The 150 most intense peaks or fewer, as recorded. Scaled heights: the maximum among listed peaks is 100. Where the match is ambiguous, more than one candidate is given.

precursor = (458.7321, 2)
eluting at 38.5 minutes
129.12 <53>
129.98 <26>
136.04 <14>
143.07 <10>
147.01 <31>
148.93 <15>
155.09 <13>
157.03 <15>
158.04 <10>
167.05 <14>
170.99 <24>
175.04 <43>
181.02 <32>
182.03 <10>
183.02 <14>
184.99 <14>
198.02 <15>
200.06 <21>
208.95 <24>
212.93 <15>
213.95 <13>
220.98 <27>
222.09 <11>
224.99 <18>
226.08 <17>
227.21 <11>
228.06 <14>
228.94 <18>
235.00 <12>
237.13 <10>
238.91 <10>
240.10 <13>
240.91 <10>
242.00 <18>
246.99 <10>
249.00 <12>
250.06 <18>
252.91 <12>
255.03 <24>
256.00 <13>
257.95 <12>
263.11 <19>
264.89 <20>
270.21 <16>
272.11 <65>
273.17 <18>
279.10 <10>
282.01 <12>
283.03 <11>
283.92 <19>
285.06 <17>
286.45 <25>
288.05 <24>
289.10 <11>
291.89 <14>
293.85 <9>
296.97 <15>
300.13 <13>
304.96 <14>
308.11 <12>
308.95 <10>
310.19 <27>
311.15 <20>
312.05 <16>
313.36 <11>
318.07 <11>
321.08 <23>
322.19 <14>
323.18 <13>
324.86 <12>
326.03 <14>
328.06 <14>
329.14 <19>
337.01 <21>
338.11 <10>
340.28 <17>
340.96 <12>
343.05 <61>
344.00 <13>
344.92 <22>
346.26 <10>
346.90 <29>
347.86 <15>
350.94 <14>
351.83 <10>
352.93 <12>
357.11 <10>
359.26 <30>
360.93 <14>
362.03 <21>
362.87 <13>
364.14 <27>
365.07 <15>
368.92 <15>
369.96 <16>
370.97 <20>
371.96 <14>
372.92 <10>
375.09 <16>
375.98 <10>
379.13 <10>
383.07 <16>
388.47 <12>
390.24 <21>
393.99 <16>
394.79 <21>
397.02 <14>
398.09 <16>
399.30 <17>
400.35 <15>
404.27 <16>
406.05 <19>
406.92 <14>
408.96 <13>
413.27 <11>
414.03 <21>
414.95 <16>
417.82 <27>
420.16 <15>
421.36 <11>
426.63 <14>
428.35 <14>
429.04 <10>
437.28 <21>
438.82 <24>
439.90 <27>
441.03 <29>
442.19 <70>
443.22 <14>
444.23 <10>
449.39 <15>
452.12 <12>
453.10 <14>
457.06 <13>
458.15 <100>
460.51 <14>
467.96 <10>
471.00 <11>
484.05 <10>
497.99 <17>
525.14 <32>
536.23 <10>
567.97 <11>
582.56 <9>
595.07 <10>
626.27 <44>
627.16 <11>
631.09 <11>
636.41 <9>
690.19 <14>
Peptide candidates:
1. EPTM[Oxidation]VAPR: 0.99
Modified residues: oxidation on M4
Molecular formula: C38H65N11O13S
Theoretical neutral mass: 915.4484 Da
Bonds covered: 6 of 7
Interpreted peaks: 442.19 -> y4 | 272.11 -> y2 | 343.05 -> y3 | 175.04 -> y1 | 443.22 -> y4 isotope | 690.19 -> y6 | 328.06 -> b3 | 300.13 -> a3

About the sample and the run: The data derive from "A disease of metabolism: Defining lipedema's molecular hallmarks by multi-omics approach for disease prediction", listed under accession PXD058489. Organism of origin: Homo sapiens. Conditions of this sample: run type: fraction series; material: subcutaneous adipose tissue; fraction: gel slice 1. The proteins had been digested by trypsin. Instrument for these spectra: Orbitrap Fusion Lumos. Fragments were measured at unit resolution, so match them within 0.5 m/z.